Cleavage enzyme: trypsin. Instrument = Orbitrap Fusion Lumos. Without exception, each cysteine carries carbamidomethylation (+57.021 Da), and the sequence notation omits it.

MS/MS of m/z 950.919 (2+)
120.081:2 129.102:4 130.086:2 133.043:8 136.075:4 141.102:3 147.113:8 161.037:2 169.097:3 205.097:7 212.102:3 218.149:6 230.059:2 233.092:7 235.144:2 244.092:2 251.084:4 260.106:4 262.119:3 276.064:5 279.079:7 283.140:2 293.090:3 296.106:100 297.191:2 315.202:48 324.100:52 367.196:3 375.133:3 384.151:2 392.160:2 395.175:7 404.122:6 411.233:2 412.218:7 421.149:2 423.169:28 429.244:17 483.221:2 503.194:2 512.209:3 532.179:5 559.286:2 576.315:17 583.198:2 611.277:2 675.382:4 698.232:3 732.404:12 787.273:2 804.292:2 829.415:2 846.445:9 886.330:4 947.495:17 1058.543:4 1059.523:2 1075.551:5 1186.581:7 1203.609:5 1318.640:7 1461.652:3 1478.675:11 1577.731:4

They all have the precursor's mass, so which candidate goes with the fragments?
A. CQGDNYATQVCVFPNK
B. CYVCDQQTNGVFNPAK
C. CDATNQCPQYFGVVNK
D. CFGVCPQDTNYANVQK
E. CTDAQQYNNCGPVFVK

B. For the b and y ions, the match counts are 1 for A, 18 for B, 2 for C, 1 for D and 1 for E.

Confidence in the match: firm
Interpreted peaks: 120.08 is imm(F), 129.10 is y1-H2O, 130.09 is y1-NH3, 133.04 is a1, 136.08 is imm(Y), 141.10 is internal PA-CO, 147.11 is y1, 169.10 is internal PA, 212.10 is internal NP, 218.15 is y2, 244.09 is internal DQ, 260.11 is internal VC, 262.12 is internal FN, 276.06 is internal CD, 283.14 is internal NPA, 296.11 is a2, 297.19 is y3-H2O, 315.20 is y3, 324.10 is b2, 375.13 is internal VCD, 395.18 is a3, 404.12 is internal CDQ, 411.23 is y4-H2O, 412.22 is y4-NH3, 423.17 is b3, 429.24 is y4, 503.19 is internal VCDQ, 532.18 is internal CDQQ, 559.29 is y5-NH3, 576.32 is y5, 583.20 is b4, 675.38 is y6, 698.23 is b5, 732.40 is y7, 829.42 is y8-NH3, 846.45 is y8, 947.50 is y9, 1075.55 is y10, 1186.58 is y11-NH3, 1203.61 is y11, 1318.64 is y12, 1461.65 is y13-NH3, 1478.68 is y13, 1577.73 is y14